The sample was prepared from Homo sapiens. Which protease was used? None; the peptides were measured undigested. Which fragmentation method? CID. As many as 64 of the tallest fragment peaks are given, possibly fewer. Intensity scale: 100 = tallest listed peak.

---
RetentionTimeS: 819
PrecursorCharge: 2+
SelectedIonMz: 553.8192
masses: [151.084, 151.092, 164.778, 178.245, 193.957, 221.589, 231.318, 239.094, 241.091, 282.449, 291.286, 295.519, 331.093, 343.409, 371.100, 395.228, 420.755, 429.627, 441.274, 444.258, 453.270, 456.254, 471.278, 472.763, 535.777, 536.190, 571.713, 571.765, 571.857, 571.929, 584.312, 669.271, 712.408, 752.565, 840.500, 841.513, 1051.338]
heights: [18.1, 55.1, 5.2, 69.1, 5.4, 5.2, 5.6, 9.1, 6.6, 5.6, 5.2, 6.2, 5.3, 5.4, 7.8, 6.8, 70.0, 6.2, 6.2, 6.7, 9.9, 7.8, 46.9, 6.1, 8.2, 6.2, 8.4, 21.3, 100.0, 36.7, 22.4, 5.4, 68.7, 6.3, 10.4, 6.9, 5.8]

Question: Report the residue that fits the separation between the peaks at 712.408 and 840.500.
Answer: Observed difference: 128.092. Matching residue: lysine (K). Residue mass: 128.095.

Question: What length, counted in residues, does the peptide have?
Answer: 9 residues.

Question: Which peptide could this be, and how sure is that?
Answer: REAVQKKTF (99%)

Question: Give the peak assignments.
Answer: 395.228 y3 | 420.755 b7++ | 456.254 b4 | 471.278 b8++ | 584.312 b5 | 712.408 b6 | 840.500 b7

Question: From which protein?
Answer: Spectrin beta chain, non-erythrocytic 1 (SPTBN1, Q01082), residues 52 to 60; it is shared, with other genes numbering 2.

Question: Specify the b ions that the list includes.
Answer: b4, b5, b6, b7 and b8.